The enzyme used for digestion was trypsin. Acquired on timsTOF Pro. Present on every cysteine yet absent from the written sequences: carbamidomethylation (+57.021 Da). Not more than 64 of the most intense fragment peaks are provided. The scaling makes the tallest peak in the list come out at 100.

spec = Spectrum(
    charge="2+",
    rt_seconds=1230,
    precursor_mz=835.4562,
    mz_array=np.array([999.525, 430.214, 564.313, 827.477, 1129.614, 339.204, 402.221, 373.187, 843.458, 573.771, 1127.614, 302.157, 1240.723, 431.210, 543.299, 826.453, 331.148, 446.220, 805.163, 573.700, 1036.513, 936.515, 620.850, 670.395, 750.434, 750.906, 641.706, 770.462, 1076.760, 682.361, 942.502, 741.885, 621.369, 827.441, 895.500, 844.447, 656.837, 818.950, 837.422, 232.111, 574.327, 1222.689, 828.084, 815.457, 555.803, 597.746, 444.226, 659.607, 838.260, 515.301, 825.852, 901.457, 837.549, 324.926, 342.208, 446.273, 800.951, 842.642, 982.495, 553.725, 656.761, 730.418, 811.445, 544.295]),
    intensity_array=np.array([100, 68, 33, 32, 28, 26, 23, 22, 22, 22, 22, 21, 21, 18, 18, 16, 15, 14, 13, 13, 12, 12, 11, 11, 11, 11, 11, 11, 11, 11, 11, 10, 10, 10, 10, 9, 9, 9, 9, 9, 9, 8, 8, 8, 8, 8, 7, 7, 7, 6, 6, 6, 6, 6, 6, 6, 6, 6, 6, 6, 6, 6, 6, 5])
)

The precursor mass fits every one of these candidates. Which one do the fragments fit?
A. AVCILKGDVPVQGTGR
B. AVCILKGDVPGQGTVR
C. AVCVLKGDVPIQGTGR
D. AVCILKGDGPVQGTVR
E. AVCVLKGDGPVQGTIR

E - AVCVLKGDGPVQGTIR. Looking at matched b and y ions, we get 3 for A, 4 for B, 11 for C, 4 for D and 14 for E.

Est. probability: 99%
Marked peaks:
  446.273 y4
  574.327 y5
  770.462 y7
  827.477 y8
  942.502 y9
  999.525 y10
  1127.614 y11
  564.313 y11^2+
  1240.723 y12
  620.850 y12^2+
  670.395 y13^2+
  331.148 b3
  430.214 b4
  543.299 b5
  982.495 y10-NH3
  555.803 y11-NH3^2+
  1222.689 y12-H2O
  741.885 y14-NH3^2+
  402.221 a4
  515.301 a5
  826.453 precursor-H2O^2+